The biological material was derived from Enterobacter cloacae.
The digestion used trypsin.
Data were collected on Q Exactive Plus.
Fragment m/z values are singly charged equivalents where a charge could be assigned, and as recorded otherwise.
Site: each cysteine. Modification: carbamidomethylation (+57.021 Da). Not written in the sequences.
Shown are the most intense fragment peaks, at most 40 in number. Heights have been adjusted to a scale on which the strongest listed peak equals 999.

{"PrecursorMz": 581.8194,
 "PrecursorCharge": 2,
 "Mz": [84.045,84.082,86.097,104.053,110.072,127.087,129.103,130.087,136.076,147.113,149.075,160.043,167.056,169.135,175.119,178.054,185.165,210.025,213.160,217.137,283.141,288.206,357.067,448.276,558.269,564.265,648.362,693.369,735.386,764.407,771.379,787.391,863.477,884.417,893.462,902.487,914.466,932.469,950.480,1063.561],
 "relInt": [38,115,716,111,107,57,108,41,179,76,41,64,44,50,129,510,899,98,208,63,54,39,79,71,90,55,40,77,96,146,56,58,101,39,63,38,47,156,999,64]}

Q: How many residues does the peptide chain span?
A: The peptide has 12 residues.

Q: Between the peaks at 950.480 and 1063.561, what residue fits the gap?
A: The two peaks differ by 113.081; this matches leucine or isoleucine (L/I), residue mass 113.084.

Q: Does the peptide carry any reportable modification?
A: Modifications to report: none.

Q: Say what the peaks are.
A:
m/z 84.045: imm E-18
m/z 84.082: imm K-17
m/z 86.097: imm L/I
m/z 129.103: y1-18
m/z 130.087: y1-17
m/z 147.113: y1
m/z 185.165: a2
m/z 213.160: b2
m/z 448.276: y4
m/z 648.362: y6
m/z 735.386: y7
m/z 893.462: y9
m/z 932.469: y10-18
m/z 950.480: y10
m/z 1063.561: y11

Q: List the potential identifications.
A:
1) VIGGTSAESTLK - confident

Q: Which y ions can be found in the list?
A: y1, y4, y6, y7, y9, y10 and y11.

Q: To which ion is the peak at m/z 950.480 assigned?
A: The ion at m/z 950.480 is y10, corresponding to the last 10 residues (GGTSAESTLK), charge 1+.

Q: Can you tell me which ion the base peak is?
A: m/z 950.480 is assigned as y10, that is, the last 10 residues (GGTSAESTLK), charge 1+.

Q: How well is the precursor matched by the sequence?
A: We calculate m/z 581.8193, so the error is +0.1 ppm.